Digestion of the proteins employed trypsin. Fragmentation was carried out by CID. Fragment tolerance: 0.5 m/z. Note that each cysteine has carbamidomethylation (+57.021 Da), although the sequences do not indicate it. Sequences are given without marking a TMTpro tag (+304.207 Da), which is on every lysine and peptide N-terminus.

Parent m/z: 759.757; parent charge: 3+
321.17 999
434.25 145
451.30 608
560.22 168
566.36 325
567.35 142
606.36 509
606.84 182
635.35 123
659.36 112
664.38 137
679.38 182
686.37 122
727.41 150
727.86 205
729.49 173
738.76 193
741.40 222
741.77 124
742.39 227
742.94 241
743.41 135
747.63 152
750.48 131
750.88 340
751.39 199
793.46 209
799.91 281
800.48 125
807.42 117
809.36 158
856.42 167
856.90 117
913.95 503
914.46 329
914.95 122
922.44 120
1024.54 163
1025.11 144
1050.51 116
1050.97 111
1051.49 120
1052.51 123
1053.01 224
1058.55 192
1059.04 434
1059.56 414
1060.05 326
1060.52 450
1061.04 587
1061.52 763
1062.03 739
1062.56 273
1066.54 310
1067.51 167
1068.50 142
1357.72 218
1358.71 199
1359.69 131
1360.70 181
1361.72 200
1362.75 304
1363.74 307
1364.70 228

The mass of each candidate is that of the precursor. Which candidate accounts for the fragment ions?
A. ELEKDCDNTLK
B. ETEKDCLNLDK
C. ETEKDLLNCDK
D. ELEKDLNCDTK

The answer is B. b and y ions matched in the spectrum: 4 for A, 15 for B, 10 for C and 4 for D.

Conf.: 99%
Peaks accounted for: 451.30: y1, 606.36: b5^2, 913.95: b10^2, 566.36: y2, 1066.54: y6, 799.91: b8^2, 742.94: b7^2, 793.46: y4, 679.38: y3, 856.42: b9^2, 1067.51: y6 M+1, 434.25: b1, 567.35: y2 M+1, 664.38: b3, 686.37: b6^2, 922.44: y10^2, 807.42: y8^2